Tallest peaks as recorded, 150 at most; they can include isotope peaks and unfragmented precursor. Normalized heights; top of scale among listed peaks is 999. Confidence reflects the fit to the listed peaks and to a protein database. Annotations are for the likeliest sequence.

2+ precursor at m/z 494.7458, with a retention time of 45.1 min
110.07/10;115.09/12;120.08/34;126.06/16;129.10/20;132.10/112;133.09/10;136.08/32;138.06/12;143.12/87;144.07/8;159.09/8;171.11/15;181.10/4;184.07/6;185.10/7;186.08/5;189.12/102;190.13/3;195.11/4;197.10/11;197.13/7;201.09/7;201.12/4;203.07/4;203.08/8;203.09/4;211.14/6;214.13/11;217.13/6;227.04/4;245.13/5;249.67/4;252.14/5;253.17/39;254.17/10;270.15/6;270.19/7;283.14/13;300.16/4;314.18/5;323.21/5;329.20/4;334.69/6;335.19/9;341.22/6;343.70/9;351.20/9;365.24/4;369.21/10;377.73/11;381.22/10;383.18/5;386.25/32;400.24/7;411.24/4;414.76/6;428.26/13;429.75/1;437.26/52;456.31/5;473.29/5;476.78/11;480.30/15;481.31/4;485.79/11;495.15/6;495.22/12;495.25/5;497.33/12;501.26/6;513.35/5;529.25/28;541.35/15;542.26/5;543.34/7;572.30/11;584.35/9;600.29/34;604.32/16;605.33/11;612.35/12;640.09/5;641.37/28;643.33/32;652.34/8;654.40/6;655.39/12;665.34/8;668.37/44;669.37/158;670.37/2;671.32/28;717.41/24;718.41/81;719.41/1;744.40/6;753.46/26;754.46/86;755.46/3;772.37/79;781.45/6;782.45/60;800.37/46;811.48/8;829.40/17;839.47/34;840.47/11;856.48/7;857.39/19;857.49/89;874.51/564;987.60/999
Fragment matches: 132.10 is y1, 189.12 is y2, 214.13 is b2, 529.25 is b4, 600.29 is b5, 671.32 is b6, 800.37 is b7, 857.39 is b8, 171.11 is y2-H2O, 300.16 is y3-H2O, 197.10 is b2-NH3, 383.18 is b3-NH3, 501.26 is a4, 572.30 is a5, 643.33 is a6, 772.37 is a7, 829.40 is a8, 159.09 is imm. W, 190.13 is y2+i
What it could be:
1) GRWEAAEGL 90%
PTMs: none
Bond coverage: 6 of 8
From protein: Coatomer subunit epsilon (COPE, O14579)
Location: 230-238
Precursor neutral mass: 987.477 Da

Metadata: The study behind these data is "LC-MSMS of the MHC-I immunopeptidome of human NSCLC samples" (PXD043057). Sample: Homo sapiens. Recorded for this sample: material: lung tumor tissue; clinical group: non-small cell lung carcinoma; extract: MHC class I immunoprecipitation (W6/32), eluted peptides. The peptides under study were measured in the absence of a protease digestion step. The data come from orbitrap.